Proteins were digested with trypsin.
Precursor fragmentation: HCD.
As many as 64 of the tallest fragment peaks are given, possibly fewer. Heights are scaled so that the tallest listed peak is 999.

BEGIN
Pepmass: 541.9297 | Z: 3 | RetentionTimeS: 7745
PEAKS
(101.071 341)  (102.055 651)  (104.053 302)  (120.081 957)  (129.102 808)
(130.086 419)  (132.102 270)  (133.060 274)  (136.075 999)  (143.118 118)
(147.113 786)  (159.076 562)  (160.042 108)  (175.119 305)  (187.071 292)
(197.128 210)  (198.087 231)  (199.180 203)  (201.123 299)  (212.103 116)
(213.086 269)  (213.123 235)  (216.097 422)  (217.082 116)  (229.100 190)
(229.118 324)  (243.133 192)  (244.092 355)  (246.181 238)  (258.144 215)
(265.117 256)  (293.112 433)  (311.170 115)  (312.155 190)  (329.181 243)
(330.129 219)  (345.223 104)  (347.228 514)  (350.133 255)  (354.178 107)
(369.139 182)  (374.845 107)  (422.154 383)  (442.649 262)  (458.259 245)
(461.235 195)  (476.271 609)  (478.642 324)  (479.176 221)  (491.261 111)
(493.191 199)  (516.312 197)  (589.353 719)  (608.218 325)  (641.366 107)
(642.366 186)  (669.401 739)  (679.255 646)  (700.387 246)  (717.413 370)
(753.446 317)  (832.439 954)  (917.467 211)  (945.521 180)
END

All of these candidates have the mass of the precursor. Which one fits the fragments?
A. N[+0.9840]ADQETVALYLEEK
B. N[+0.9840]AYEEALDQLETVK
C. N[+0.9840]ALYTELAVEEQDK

B: N[+0.9840]AYEEALDQLETVK. Tally of matched b and y ions: 2 for A, 13 for B and 2 for C.

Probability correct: 99%
Ion assignments: 147.11 = y1 | 246.18 = y2 | 347.23 = y3 | 476.27 = y4 | 589.35 = y5 | 717.41 = y6 | 832.44 = y7 | 945.52 = y8 | 187.07 = b2 | 350.13 = b3 | 479.18 = b4 | 608.22 = b5 | 679.26 = b6 | 129.10 = y1-H2O | 130.09 = y1-NH3 | 458.26 = y4-H2O | 700.39 = y6-NH3 | 159.08 = a2 | 201.12 = int. TV | 216.10 = int. DQ-CO | 229.12 = int. LD | 243.13 = int. LE | 244.09 = int. DQ | 265.12 = int. YE-CO | 293.11 = int. YE | 330.13 = int. EEA | 422.15 = int. YEE | 493.19 = int. AYEE | 101.07 = Q immonium | 102.06 = E immonium | 136.08 = Y immonium